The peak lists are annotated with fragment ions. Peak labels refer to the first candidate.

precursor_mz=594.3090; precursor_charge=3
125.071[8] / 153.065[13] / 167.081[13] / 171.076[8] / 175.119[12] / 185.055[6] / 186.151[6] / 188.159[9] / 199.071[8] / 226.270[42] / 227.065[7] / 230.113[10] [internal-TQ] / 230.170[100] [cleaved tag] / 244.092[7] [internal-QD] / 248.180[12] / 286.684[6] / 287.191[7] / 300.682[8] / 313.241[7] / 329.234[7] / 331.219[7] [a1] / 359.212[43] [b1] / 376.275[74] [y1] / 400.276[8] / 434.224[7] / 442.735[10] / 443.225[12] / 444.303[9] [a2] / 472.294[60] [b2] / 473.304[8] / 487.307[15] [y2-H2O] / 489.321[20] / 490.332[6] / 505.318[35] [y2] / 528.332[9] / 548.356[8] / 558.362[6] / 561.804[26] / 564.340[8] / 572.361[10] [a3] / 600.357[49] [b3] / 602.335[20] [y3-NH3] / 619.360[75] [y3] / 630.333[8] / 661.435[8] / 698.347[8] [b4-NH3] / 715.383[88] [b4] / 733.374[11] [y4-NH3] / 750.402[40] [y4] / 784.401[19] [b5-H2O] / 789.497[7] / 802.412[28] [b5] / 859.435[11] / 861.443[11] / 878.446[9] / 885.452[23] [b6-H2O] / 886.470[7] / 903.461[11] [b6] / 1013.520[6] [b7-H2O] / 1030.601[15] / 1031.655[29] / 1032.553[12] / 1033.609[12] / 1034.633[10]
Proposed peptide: [+229.1629]-ELQDSTQMNEK[+229.1629]
Probability correct: 0.99
Modified residues: a TMT 6/10/11-plex tag on the N-terminus and a TMT 6/10/11-plex tag on K11 | Precursor error: -1.5 ppm | Matched intensity: 63% | Cleavages seen: 10 of 10 | Protein match: Cullin-2 (CUL2, Q13617) | Position in protein: 598-608 | Species: Homo sapiens | Observed mass: 1779.905 Da | Order not shown by the fragments: none

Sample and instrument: The sample is from Homo sapiens. Sample conditions: strain: SaOS-2; material: osteosarcoma cells; tmt mix: MST4 overexpression and empty vector control, three replicates each. The protease used was trypsin. Data were collected with HCD fragmentation on Orbitrap Fusion.